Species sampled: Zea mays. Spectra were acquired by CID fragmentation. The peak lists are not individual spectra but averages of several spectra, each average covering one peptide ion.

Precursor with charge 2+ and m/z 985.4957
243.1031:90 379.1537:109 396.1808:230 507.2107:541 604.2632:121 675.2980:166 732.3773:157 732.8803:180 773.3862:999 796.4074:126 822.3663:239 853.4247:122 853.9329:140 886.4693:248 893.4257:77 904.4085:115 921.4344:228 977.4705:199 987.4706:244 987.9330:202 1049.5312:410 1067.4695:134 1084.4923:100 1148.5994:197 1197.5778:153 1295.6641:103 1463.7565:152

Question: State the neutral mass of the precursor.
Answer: Computed: 1968.977 Da. Method: (m/z − 1.00728) × 2.

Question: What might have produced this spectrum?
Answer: TYNQPAFVYIPMAGELR
Assignment confidence: high, 99%

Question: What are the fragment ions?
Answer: 773.3862: y7, 507.2107: b4, 1049.5312: y9, 886.4693: y8, 822.3663: b7, 921.4344: b8, 1148.5994: y10, 732.8803: y13^2+ 13C, 675.2980: b6, 732.3773: y13^2+, 1197.5778: b10, 1463.7565: y13, 853.9329: y15^2+ 13C, 1067.4695: b9-NH3, 796.4074: y14^2+, 853.4247: y15^2+, 604.2632: b5, 904.4085: b8-NH3, 379.1537: b3, 1295.6641: y11, 1084.4923: b9, 243.1031: int NQ

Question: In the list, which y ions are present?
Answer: y7, y8, y9, y10, y11, y13, y14 and y15.